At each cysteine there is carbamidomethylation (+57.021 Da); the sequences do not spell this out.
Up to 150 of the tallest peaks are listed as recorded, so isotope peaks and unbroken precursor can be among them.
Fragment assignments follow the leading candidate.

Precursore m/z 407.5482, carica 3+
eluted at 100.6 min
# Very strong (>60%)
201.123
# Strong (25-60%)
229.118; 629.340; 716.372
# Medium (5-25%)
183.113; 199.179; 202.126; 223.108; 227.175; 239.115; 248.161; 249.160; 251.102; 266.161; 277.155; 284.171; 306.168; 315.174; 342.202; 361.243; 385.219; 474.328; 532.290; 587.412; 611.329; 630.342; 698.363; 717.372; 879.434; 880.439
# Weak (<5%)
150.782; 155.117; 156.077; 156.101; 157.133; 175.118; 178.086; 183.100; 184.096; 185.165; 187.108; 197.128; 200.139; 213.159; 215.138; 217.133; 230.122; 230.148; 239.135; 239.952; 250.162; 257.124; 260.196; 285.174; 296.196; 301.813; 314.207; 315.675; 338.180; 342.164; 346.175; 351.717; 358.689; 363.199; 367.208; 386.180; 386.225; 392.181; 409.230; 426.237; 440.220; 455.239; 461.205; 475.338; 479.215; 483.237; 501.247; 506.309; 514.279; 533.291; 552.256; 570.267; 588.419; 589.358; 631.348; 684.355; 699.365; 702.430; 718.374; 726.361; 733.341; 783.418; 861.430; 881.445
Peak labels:
m/z 201.123: a2
m/z 629.340: y5
m/z 229.118: b2
m/z 716.372: y6
m/z 879.434: y7
m/z 315.174: y5²⁺
m/z 880.439: y7 M+1
m/z 284.171: y2
m/z 385.219: y3
m/z 249.160: int IY-CO
m/z 630.342: y5 M+1
m/z 223.108: int YS-CO
m/z 251.102: int YS
m/z 717.372: y6 M+1
m/z 532.290: y4
m/z 239.115: int TH
m/z 266.161: y2-H2O
m/z 202.126: a2 M+1
m/z 342.202: b3
m/z 306.168: y5-H2O²⁺
m/z 698.363: y6-H2O
m/z 277.155: int IY
m/z 611.329: y5-H2O
m/z 861.430: y7-H2O
m/z 315.675: y5²⁺ M+1
m/z 358.689: y6²⁺
m/z 533.291: y4 M+1
m/z 392.181: int DIY
m/z 346.175: int PFT
m/z 718.374: y6 M+2
m/z 386.225: y3 M+1
m/z 230.122: b2 M+1
m/z 631.348: y5 M+2
m/z 285.174: y2 M+1
m/z 881.445: y7 M+2
m/z 699.365: y6-H2O M+1
m/z 483.237: int PFTH
m/z 440.220: y7²⁺
m/z 367.208: y3-H2O
m/z 314.207: a3
m/z 250.162: int IY-CO M+1
m/z 479.215: int DIYS
m/z 386.180: int FTH
m/z 514.279: y4-H2O
Best match: LDIYSPFTHK
Est. probability: 99%
Modifications: none | Elemental formula: C58H85N13O16 | Share of listed intensity explained: 71% | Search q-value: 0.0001 | Taxon: Aquifex aeolicus | Neutral mass: 1219.623 Da | Residues the ladder does not order: L1-D2, H9-K10

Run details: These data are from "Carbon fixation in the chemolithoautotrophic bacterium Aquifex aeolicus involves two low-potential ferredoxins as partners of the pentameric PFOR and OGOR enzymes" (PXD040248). Biological source: Aquifex aeolicus. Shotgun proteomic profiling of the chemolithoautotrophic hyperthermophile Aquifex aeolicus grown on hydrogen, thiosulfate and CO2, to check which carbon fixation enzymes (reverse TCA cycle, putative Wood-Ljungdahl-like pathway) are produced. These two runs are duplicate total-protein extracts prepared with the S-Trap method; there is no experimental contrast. Recorded for this sample: strain: VF5; material: cells; medium: SME mineral medium with thiosulfate under H2/CO2; time: late exponential phase; extract: total protein extract (5% SDS), S-Trap digestion. The proteins were cleaved with trypsin. MS instrument: Q Exactive | fragmentation: HCD.